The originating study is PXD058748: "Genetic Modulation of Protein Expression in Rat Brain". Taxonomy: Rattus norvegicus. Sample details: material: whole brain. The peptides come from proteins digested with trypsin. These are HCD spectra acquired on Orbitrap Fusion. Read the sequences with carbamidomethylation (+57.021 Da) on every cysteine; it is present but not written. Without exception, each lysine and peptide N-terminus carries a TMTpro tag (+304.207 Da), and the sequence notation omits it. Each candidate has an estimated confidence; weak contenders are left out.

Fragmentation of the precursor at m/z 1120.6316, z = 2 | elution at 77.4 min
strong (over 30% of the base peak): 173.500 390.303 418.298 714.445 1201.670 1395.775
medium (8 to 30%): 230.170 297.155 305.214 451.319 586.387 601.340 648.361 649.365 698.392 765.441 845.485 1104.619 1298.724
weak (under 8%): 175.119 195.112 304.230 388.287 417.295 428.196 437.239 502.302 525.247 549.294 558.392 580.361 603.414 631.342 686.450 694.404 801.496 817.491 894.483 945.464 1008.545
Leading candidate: LPAQMPPPPLEANEK - 0.99
Precursor error: -2.0 ppm
Matched intensity: 79%
Backbone bonds with an ion: 12 of 14
Order not shown by the fragments: P2-A3, P9-L10
Matched peaks: {"451.32": "y1", "580.36": "y2", "694.40": "y3", "765.44": "y4", "894.48": "y5", "1104.62": "y7", "1201.67": "y8", "601.34": "y8(2+)", "1298.72": "y9", "1395.78": "y10", "698.39": "y10(2+)", "418.30": "b1", "586.39": "b3", "714.45": "b4", "845.49": "b5", "390.30": "a1", "558.39": "a3", "686.45": "a4", "817.49": "a5", "195.11": "PP internal", "297.16": "PAQ internal", "428.20": "PAQM internal", "437.24": "PPLE internal", "502.30": "PPPPL internal", "525.25": "PAQMP internal", "631.34": "PPPPLE internal", "305.21": "whole tag"}